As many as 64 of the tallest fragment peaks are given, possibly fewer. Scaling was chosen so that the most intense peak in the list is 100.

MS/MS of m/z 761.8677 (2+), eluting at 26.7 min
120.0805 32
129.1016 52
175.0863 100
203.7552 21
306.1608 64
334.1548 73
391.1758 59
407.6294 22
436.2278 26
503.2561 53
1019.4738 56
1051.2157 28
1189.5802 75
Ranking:
* FWGLGSDGTVGANKN [90%]
Modified residues: none | Monoisotopic mass: 1521.7212 Da | Backbone bonds with an ion: 4 of 14 | Protein's organism: Eubacterium maltosivorans | Measured neutral mass: 1521.721 Da | Cleavage: one end was not made by the enzyme
What each peak is: 120.0805 = imm F; 306.1608 = a2; 334.1548 = b2; 391.1758 = b3; 503.2561 = y5; 1019.4738 = y11; 1189.5802 = y13

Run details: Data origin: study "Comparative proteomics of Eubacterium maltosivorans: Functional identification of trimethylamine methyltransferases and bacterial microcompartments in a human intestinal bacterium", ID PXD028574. Biological source: Eubacterium maltosivorans. Experimental condition: material: cells; medium: basal medium with 2.5 g/L peptone and 2.5 g/L yeast extract; treatment: carnitine; dose: 20 mM; time: late exponential phase. The digestion used trypsin. MS2 spectra: HCD, acquired on Orbitrap Exploris 480.